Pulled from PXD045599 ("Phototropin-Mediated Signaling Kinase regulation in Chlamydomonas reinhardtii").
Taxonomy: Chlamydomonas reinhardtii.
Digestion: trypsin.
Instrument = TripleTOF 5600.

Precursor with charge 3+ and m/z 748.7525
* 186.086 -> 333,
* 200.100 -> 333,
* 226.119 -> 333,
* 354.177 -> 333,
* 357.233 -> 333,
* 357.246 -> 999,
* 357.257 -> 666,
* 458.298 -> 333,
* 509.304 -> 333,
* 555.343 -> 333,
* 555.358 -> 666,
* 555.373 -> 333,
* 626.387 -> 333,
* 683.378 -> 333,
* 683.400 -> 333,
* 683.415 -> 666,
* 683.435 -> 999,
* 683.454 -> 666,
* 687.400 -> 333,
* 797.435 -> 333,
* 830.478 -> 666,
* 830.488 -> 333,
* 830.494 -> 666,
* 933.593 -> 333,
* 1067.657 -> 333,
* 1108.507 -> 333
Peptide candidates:
1. ANPAILDKITVDYFGAPTPLK - 90%
Molecular formula: C105H166N24O30
Error: +6.9 ppm
Share of listed intensity explained: 36%
Protein: Ribosome-recycling factor, chloroplastic (CHLRE_03g156050v5, A0A2K3DW10)
Location: 120-140
Observed mass: 2243.236 Da
Order not fixed by the main ion series: A1-N2, P3-A4, I5-Y13, P19-K21
Assigned peaks: b2 (186.086) | internal GAP (226.119) | b4 (354.177) | y3 (357.246) | y4 (458.298) | y5 (555.343) | y6 (626.387) | y7 (683.415) | y8 (830.478)